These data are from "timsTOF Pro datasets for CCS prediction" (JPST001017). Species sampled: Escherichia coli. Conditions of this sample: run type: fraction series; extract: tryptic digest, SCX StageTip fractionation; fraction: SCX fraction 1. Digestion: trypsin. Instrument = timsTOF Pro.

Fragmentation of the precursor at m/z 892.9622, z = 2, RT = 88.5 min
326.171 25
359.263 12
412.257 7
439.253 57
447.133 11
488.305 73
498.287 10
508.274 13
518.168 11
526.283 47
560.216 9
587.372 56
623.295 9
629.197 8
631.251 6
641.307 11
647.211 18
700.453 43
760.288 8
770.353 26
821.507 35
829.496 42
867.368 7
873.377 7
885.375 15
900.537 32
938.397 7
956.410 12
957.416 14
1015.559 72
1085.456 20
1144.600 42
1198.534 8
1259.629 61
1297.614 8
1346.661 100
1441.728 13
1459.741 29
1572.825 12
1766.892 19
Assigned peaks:
m/z 359.263: y3
m/z 488.305: y4
m/z 587.372: y5
m/z 700.453: y6
m/z 829.496: y7
m/z 900.537: y8
m/z 1015.559: y9
m/z 1144.600: y10
m/z 1259.629: y11
m/z 1346.661: y12
m/z 1459.741: y13
m/z 1572.825: y14
m/z 326.171: b3
m/z 439.253: b4
m/z 526.283: b5
m/z 641.307: b6
m/z 770.353: b7
m/z 885.375: b8
m/z 956.410: b9
m/z 1085.456: b10
m/z 1198.534: b11
m/z 1297.614: b12
m/z 1441.728: y13-H2O
m/z 508.274: b5-H2O
m/z 623.295: b6-H2O
m/z 867.368: b8-H2O
m/z 938.397: b9-H2O
m/z 498.287: a5
m/z 447.133: internal SDED
m/z 957.416: b9 isotope
Peptide call: (-17.03)-QTLLSDEDAELVEIVK [99%]
Modifications: cyclisation to pyroglutamate on the N-terminus
Theoretical neutral mass: 1783.9091 Da
Cleavages seen: 12 of 15
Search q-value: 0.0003
Measured neutral mass: 1783.910 Da
Residues whose order the peaks leave open: Q1-T2, I14-K16